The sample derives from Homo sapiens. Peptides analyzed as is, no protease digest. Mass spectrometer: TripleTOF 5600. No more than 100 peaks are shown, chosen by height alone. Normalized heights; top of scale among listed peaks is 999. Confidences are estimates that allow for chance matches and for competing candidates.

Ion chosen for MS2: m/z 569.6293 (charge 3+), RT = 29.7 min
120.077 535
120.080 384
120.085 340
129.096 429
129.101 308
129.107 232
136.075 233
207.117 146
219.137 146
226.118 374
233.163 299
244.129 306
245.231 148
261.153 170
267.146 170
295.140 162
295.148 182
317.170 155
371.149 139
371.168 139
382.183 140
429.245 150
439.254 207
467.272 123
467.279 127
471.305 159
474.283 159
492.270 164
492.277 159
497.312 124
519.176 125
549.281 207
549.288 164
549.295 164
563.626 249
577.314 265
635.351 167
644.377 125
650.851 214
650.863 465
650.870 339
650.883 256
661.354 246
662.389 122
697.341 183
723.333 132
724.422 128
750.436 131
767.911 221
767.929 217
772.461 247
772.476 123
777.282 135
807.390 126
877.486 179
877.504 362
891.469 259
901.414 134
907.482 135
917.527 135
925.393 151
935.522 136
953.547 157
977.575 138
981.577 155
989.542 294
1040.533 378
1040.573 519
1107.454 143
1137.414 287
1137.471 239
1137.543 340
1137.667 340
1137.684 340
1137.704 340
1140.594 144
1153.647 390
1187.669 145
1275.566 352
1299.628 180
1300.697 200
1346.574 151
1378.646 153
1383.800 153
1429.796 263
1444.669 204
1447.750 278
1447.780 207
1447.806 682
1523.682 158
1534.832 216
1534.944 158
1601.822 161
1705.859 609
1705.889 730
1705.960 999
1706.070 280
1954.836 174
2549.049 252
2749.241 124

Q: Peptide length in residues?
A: The peptide is 15 residues long.

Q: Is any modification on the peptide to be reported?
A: No, nothing to report.

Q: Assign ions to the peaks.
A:
549.288 → y(5)
662.389 → y(6)
877.504 → y(8)
439.254 → y(8)^2
1040.573 → y(9)
1153.647 → y(10)
577.314 → y(10)^2
1300.697 → y(11)
650.863 → y(11)^2
1447.780 → y(12)
1534.832 → y(13)
767.911 → y(13)^2
1601.822 → b(14)
644.377 → y(6)-H2O
772.461 → y(7)-H2O
1429.796 → y(12)-H2O
1140.594 → b(10)-H2O
563.626 → prec-H2O^3
382.183 → internal SFF
492.277 → internal LYSK
120.080 → immonium F
136.075 → immonium Y

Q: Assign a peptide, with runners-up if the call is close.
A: DGSFFLYSKLTVDKS
Posterior probability: 99%

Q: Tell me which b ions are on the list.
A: b14.